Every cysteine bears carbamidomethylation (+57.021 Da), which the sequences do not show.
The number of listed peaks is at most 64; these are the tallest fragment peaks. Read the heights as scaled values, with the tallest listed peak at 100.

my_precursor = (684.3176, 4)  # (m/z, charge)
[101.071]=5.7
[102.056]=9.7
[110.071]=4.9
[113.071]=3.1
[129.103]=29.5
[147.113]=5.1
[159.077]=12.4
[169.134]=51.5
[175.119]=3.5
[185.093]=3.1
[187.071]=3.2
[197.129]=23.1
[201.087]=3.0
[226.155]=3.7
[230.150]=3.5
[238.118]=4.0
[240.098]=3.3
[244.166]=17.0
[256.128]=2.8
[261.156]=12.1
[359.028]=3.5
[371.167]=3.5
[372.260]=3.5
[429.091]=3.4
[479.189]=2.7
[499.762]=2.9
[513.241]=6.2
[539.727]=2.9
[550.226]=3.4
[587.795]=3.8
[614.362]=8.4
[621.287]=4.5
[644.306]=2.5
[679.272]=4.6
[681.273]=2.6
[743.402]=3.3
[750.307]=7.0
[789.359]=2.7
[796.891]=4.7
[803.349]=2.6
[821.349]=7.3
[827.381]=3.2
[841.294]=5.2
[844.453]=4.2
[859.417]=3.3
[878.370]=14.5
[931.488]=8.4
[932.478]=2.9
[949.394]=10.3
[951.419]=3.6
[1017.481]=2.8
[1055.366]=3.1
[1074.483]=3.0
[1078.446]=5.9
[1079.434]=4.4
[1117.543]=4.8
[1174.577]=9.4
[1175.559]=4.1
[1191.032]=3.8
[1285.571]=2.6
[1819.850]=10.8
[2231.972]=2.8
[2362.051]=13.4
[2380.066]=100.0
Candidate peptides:
* ASPVPEDHAEAAGAEQGGESTEGNAKPK: 90%
PTMs: none
Formula: C112H176N34O46
Calculated monoisotopic mass: 2733.2478 Da
Share of listed intensity explained: 68%
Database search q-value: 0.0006
Protein: Opioid growth factor receptor-like protein 1 (Ogfrl1, Q8VE52)
Protein's organism: Mus musculus
Peaks accounted for: y24 (2380.07); PV-28 internal (169.13); y1-18 (129.10); PV internal (197.13); y2 (244.17); y24-18 (2362.05); b2 (159.08); imm E (102.06); y12 (1174.58); y6 (614.36); y9 (931.49); imm Q (101.07); y1 (147.11); imm H (110.07); y11 (1117.54); PEDHAE internal (679.27); y8 (844.45); b3-18 (238.12); y12^2 (587.80); y2-18 (226.16); y3 (372.26); PEDHA internal (550.23); y7 (743.40); GE internal (187.07); SP internal (185.09); AE internal (201.09); b3 (256.13); PEDH internal (479.19); b14-18 (1285.57)

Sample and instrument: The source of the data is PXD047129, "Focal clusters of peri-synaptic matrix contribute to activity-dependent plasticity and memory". The sample comes from Mus musculus. The study asks whether activity-dependent remodelling of peri-synaptic extracellular matrix carrying CS56 chondroitin sulfate glycoepitopes contributes to synaptic plasticity and memory in mice. CS56 co-immunoprecipitation from synaptosomal and light membrane fractions was analysed by in-gel digestion and LC-MS/MS to identify CS56-carrying or CS56-binding synaptic proteins. Proteolytic enzyme: trypsin. Analysis was carried out on Q Exactive HF.